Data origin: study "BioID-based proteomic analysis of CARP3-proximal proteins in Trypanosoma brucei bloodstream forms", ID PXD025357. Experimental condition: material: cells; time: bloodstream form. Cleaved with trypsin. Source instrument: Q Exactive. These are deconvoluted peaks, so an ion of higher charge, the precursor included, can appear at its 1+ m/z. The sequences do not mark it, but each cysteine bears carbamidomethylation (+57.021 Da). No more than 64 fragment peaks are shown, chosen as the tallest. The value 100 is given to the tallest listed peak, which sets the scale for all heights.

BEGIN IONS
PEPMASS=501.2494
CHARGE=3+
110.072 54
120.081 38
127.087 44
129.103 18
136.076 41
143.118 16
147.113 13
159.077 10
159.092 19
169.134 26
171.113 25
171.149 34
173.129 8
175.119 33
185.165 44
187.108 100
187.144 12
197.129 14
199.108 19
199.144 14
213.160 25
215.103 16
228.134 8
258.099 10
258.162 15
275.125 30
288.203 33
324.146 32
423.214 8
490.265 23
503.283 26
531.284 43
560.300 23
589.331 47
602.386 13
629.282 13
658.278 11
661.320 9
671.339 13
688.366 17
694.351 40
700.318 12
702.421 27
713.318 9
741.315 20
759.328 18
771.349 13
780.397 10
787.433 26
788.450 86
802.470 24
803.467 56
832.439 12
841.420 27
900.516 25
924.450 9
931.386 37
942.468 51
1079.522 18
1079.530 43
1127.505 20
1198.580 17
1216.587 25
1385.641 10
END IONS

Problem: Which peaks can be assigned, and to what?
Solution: 175.119 y1+ +R, 288.203 y2+ +L, 531.284 y4+ +NE, 694.351 y5+ +Y, 841.420 y6+ +F, 942.468 y7+ +T, 1079.530 y8+ +H, 1216.587 y9+ +H, 423.214 b3+ +VWH, 661.320 b5+ +HT, 924.450 y7-H2O+, 1198.580 y9-H2O+, 1385.641 y10-NH3+, 258.162 a2+, 110.072 H immonium, 120.081 F immonium, 136.076 Y immonium, 159.092 W immonium

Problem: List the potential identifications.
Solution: VWHHTFYNELR - secure